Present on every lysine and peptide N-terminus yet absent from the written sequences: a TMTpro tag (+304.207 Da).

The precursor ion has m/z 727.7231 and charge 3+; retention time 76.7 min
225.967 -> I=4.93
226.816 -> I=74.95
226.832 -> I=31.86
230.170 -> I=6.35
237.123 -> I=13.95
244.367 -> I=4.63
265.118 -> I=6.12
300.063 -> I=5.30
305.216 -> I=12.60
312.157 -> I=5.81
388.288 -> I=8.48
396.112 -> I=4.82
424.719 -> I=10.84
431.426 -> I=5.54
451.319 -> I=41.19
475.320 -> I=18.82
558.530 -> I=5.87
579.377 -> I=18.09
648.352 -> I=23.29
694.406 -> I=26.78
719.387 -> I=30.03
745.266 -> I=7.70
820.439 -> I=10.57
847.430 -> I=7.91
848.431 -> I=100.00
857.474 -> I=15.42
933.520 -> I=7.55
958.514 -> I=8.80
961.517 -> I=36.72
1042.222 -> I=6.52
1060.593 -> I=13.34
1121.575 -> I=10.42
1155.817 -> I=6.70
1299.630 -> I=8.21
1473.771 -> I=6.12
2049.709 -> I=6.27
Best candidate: DLDAEIVYTYDQK 0.99
Modified residues: only the fixed ones
Calculated monoisotopic mass: 2180.1498 Da
Species: Bdellovibrio bacteriovorus
Order not fixed by the main ion series: D1-D3
Assigned peaks: y1 (451.319), y2 (579.377), y3 (694.406), y4 (857.474), y5 (958.514), y6 (1121.575), b3 (648.352), b4 (719.387), b5 (848.431), b6 (961.517), b7 (1060.593), a5 (820.439), a6 (933.520), int YT-CO (237.123), int YT (265.118), tag ion (305.216)

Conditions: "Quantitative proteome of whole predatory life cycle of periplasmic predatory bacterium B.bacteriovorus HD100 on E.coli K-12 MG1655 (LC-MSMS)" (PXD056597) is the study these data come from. The analysed material came from Bdellovibrio bacteriovorus HD100. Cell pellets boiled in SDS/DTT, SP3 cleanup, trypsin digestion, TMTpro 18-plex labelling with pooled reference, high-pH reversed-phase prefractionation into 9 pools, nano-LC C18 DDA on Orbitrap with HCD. Proteins were digested with trypsin. The experiment used Orbitrap Fusion Lumos as its mass spectrometer.